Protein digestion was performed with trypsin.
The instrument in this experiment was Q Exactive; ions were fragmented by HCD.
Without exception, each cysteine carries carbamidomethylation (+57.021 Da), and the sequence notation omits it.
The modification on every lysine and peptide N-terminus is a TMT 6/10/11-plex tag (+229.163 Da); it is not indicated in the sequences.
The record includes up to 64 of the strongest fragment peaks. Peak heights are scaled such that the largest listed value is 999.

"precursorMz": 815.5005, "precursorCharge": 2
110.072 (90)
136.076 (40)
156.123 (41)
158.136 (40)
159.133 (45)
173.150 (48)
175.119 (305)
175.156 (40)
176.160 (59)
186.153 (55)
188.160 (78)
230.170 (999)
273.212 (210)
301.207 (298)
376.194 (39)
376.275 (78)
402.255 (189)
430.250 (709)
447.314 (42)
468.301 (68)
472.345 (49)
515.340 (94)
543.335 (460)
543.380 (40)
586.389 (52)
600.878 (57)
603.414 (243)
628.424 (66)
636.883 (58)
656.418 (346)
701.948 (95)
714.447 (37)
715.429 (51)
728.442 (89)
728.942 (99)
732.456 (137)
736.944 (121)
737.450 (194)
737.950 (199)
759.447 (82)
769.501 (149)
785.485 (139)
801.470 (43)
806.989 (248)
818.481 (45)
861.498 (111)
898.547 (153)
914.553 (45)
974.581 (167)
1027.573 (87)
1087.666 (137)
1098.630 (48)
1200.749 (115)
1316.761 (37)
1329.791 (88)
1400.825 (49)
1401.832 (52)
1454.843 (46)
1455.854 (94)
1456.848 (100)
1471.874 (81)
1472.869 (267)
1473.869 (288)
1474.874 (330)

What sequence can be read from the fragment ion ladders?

Precursor (2+) at m/z 815.5005: neutral mass 1628.986 Da.

The y series goes from the C-terminus, and its starting value is water plus a proton (19.018):
y1 175.119: +156.101 = R
y3 603.414: +428.295 = possibly A + K(+229.16) (order not shown)
y4 732.456: +129.042 = E
y5 861.498: +129.042 = E
y6 974.581: +113.083 = L/I
y7 1087.666: +113.085 = L/I
y8 1200.749: +113.083 = L/I
y9 1329.791: +129.042 = E
Step from the final y ion to the whole peptide (MH+): 300.20 = A with the terminal +229.16

The b-ion series, read from the N-terminus, with a start of 1.007 (one proton):
b1 301.207: +300.200 = A with the terminal +229.16
b2 430.250: +129.043 = E
b3 543.335: +113.085 = L/I
b4 656.418: +113.083 = L/I
b5 769.501: +113.083 = L/I
b6 898.547: +129.046 = E
b8 1098.630: +200.083 = possibly A + E (order not shown)
Spacing between the final b ion and MH+ minus water: 513.35 = possibly K(+229.16) + R (order not shown)

The complement of y 603.414 lies 71.04 from b 1098.630: A
The complement of y 175.119 lies 357.25 from b 1098.630: K(+229.16)

For the matched peptide, AELLLEEAKR, the calculated mass is 1628.987 Da. The masses do not tell L from I, so that choice is not read from the ladders.

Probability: 99%
Explained peaks:
175.119: y1
603.414: y3
732.456: y4
861.498: y5
974.581: y6
1087.666: y7
1200.749: y8
600.878: y8^2
1329.791: y9
301.207: b1
430.250: b2
543.335: b3
656.418: b4
769.501: b5
898.547: b6
1098.630: b8
728.442: b9^2
586.389: y3-NH3
714.447: y4-H2O
715.429: y4-NH3
273.212: a1
402.255: a2
515.340: a3
628.424: a4
806.989: parent-NH3^2
230.170: tag ion
728.942: b9^2+i